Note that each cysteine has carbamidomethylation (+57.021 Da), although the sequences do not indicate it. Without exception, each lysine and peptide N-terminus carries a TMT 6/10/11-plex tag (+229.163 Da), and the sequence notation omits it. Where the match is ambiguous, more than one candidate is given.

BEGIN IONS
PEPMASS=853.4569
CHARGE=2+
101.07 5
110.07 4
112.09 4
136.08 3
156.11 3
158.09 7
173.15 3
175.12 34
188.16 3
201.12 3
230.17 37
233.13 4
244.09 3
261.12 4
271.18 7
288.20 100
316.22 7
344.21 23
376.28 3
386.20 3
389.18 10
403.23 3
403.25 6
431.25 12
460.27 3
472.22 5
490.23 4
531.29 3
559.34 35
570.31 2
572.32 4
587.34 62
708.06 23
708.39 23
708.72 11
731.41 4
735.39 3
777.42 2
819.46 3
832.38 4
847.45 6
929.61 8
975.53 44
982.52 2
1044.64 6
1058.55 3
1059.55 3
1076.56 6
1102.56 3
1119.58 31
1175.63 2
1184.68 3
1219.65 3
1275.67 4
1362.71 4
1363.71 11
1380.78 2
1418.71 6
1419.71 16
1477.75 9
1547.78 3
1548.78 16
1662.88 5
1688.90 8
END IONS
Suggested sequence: NSGVPYQTVQDLR
How sure: very high
Elemental formula: C71[13C]4H121N20[15N]O24
Matched intensity: 67%
Bond coverage: 10 of 12
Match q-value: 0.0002
Residues whose order the peaks leave open: G3-V4, P5-Y6
Annotated peaks: immonium Q (101.07), immonium R-NH3 (112.09), immonium Y (136.08), y1-NH3 (158.09), y1 (175.12), int(TV) (201.12), tag ion (230.17), int(PY-CO) (233.13), int(QD) (244.09), int(PY) (261.12), y2-NH3 (271.18), y2 (288.20), a1 (316.22), b1 (344.21), y3-NH3 (386.20), int(PYQ) (389.18), y3 (403.23), a2 (403.25), b2 (431.25), a3 (460.27), int(PYQT) (490.23), y4 (531.29), a4 (559.34), b4-NH3 (570.31), b4 (587.34), y6 (731.41), a6 (819.46), b6 (847.45), b8-H2O (1058.55), b8-H2O isotope (1059.55), b8 (1076.56), y9-NH3 (1102.56), y9 (1119.58), b9 (1175.63), y11 (1275.67), y12 (1362.71), b11 (1418.71)

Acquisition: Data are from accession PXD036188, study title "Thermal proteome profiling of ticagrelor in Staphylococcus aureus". Sample from Staphylococcus aureus. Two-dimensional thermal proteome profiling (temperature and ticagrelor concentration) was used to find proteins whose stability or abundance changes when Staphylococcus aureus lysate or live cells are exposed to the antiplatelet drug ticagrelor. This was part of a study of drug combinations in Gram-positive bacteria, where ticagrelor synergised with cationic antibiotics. Cells or lysate treated with ticagrelor doses, heated across a temperature range; soluble protein collected, processed by modified SP3, trypsin-digested, TMT-labelled, analysed by shotgun LC-MS/MS on a Q Exactive Orbitrap. Protease used: trypsin. The peptides were measured on Q Exactive.